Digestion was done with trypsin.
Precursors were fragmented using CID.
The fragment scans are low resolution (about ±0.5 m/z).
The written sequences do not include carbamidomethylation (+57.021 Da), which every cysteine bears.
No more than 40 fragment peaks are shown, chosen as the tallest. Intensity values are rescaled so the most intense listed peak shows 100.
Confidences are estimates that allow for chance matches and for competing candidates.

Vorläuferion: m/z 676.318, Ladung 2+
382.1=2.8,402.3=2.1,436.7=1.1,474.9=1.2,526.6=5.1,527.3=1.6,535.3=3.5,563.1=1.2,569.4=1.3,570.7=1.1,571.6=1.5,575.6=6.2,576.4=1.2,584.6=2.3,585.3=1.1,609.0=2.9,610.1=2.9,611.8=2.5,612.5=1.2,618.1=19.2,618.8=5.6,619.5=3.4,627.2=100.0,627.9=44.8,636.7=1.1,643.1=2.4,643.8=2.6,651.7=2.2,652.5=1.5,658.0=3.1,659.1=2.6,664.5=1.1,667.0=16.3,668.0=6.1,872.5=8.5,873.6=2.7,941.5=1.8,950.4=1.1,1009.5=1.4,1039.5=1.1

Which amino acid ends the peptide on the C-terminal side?
Arginine [R].

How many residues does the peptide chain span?
Number of residues: 11.

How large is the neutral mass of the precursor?
1350.621 Da, the result of (m/z minus 1.00728) times 2.

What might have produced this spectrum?
LAQS[+79.9663]PEEDKVR (almost certain)

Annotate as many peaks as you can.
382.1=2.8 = b4-H3PO4+,402.3=2.1 = y3+,436.7=1.1 = ?,474.9=1.2 = ?,526.6=5.1 = ?,527.3=1.6 = ?,535.3=3.5 = y9-H3PO4++,563.1=1.2 = ?,569.4=1.3 = ?,570.7=1.1 = ?,571.6=1.5 = ?,575.6=6.2 = ?,576.4=1.2 = ?,584.6=2.3 = ?,585.3=1.1 = ?,609.0=2.9 = ?,610.1=2.9 = ?,611.8=2.5 = ?,612.5=1.2 = ?,618.1=19.2 = ?,618.8=5.6 = ?,619.5=3.4 = ?,627.2=100.0 = precursor-H3PO4++,627.9=44.8 = ?,636.7=1.1 = ?,643.1=2.4 = ?,643.8=2.6 = ?,651.7=2.2 = ?,652.5=1.5 = ?,658.0=3.1 = ?,659.1=2.6 = ?,664.5=1.1 = ?,667.0=16.3 = precursor-H2O++,668.0=6.1 = ?,872.5=8.5 = y7+,873.6=2.7 = y7+ isotope,941.5=1.8 = y8-H3PO4+,950.4=1.1 = ?,1009.5=1.4 = ?,1039.5=1.1 = ?